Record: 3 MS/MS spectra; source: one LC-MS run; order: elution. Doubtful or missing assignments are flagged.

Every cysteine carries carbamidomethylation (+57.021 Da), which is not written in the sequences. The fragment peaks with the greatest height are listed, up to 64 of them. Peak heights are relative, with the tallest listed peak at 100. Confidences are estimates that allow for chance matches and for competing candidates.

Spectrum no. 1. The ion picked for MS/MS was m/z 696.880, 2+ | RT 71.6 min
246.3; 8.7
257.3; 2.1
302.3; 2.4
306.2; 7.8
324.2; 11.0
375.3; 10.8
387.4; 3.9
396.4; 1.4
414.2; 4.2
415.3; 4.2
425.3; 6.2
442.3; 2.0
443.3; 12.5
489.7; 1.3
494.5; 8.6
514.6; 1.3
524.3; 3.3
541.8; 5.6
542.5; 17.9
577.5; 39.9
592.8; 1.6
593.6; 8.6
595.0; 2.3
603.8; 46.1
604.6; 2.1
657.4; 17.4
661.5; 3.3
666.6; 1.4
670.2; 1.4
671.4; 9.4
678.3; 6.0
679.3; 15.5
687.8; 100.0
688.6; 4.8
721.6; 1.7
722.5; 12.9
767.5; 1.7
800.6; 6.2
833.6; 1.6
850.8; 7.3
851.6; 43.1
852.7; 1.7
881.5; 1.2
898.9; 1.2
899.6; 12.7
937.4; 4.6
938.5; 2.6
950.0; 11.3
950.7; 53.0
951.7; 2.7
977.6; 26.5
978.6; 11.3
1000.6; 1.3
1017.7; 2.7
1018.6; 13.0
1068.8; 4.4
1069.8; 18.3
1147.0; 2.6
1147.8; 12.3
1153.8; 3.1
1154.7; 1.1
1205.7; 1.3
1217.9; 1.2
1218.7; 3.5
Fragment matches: none made
Putative peptide: no reliable match
Measured neutral mass: 1391.745 Da

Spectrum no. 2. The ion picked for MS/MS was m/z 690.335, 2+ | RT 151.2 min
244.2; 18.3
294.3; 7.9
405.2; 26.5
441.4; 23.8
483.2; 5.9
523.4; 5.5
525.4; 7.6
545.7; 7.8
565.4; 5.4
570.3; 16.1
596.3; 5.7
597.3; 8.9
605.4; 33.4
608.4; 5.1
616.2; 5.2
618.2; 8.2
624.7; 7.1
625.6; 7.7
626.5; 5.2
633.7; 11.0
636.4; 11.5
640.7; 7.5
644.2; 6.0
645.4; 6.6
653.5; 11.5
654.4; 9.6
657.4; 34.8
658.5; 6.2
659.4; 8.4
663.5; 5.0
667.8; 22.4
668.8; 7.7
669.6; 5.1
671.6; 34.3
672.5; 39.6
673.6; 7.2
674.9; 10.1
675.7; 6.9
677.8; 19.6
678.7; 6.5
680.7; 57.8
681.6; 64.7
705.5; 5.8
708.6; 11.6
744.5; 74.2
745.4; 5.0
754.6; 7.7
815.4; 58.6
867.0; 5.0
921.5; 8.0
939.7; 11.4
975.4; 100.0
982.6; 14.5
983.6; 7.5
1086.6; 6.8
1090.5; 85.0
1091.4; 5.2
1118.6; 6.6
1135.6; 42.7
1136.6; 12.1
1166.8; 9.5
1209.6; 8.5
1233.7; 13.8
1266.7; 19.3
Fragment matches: none made
Putative peptide: unassigned
Measured neutral mass: 1378.655 Da

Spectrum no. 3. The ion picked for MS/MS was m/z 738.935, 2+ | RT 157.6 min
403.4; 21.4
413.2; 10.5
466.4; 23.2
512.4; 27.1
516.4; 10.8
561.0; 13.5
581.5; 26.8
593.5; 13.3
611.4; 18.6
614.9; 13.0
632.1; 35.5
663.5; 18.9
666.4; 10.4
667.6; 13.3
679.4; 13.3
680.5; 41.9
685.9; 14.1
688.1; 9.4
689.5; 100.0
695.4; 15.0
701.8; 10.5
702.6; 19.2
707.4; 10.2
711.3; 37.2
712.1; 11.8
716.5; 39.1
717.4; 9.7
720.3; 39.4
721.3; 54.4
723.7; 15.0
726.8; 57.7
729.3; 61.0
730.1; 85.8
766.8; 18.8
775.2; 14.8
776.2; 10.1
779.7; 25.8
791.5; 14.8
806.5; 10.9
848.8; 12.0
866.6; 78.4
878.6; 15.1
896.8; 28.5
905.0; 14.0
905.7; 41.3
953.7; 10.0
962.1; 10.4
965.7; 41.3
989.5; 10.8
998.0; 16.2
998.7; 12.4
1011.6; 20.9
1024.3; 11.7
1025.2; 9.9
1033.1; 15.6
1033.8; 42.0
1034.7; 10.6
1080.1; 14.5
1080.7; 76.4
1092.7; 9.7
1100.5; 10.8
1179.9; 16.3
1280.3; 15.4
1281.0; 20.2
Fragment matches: none made
Putative peptide: no peptide assigned
Measured neutral mass: 1475.855 Da

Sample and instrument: Sample organism: Saccharomyces cerevisiae. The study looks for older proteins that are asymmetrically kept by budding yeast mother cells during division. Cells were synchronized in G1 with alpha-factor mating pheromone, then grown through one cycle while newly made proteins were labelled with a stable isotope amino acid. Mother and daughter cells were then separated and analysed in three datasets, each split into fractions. Recorded for this sample: material: mother cells; treatment: alpha-factor synchronization; time: one cell cycle after G1 release; fraction: fraction 3. The digestion used trypsin. The instrument was LTQ Orbitrap. The fragment scans are low resolution (about ±0.5 m/z).